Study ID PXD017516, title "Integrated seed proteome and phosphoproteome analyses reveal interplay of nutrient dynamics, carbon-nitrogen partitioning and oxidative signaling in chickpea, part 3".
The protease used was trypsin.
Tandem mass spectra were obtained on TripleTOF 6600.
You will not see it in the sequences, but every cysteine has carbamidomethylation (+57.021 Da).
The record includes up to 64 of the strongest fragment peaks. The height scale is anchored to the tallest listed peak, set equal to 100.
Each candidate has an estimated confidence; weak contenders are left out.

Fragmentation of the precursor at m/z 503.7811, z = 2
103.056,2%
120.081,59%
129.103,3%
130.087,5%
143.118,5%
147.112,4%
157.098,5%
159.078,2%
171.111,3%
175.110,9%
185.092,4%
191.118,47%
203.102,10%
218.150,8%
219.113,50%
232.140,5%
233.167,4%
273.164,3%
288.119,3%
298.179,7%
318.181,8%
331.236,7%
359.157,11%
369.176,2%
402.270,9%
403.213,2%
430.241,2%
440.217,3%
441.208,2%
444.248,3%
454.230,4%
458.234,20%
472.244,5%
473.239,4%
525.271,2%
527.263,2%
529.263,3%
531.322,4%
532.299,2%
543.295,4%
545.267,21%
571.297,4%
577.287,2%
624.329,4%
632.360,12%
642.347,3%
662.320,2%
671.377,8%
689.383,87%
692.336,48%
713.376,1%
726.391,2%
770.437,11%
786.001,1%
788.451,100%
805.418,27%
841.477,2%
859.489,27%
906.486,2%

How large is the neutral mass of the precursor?
A neutral mass of 1005.548 Da follows from (m/z − 1.00728) × 2.

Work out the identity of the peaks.
y1: 147.112
y2: 218.150
y3: 331.236
y4: 402.270
y5: 531.322
y6: 632.360
y7: 689.383
y8: 788.451
y9: 859.489
y9^2: 430.241
b2: 219.113
b3: 318.181
y1-18: 129.103
y1-17: 130.087
y7-18: 671.377
y8-18: 770.437
y9-18: 841.477
b5-18: 458.234
a2: 191.118
int. AV-28: 143.118
int. VG: 157.098
int. GT: 159.078
int. AV: 171.111
int. GTE: 288.119
int. GTEA: 359.157
imm(F): 120.081

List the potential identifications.
FAVGTEAIAK 99%

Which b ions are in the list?
b2 and b3.